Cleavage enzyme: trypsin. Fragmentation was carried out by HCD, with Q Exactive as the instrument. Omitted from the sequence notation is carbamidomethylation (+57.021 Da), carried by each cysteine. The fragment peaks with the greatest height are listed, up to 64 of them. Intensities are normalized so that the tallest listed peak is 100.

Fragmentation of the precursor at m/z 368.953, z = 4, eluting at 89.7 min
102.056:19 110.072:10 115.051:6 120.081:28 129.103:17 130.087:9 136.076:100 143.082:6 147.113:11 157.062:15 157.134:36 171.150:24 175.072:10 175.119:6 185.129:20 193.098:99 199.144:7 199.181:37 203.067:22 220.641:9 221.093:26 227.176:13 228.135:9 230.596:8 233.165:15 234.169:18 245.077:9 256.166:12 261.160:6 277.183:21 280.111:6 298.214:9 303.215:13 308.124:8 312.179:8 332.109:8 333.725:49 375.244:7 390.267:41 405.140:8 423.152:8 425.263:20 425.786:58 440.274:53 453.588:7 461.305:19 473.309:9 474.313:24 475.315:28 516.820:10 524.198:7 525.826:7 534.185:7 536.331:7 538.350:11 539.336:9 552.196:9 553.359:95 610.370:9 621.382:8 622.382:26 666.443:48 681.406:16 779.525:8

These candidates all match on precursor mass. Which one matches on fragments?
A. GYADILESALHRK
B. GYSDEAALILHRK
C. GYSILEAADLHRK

B; GYSDEAALILHRK. b and y ions matched to peaks: 7 for A, 17 for B and 8 for C.

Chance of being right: 0.99
Fragment annotation: 136.076 is imm(Y), 193.098 is a2, 553.359 is y4, 425.786 is y7++, 440.274 is y3, 333.725 is y5++, 666.443 is y5, 390.267 is y6++, 199.181 is internal LI-CO, 157.134 is internal AL-CO, 221.093 is b2, 203.067 is internal SD, 277.183 is y4++, 185.129 is internal AL, 102.056 is imm(E), 461.305 is y8++, 129.103 is y1-H2O, 227.176 is internal LI, 303.215 is y2, 256.166 is internal AAL, 147.113 is y1, 110.072 is imm(H), 175.072 is internal SD-CO, 516.820 is y9-H2O++, 130.087 is y1-NH3, 298.214 is internal ALI, 245.077 is internal DE, 552.196 is b5, 220.641 is y3++, 423.152 is b4, 779.525 is y6, 308.124 is b3, 332.109 is internal SDE, 405.140 is b4-H2O, 524.198 is a5, 534.185 is b5-H2O, 525.826 is y9++, 536.331 is y4-NH3, 143.082 is internal AA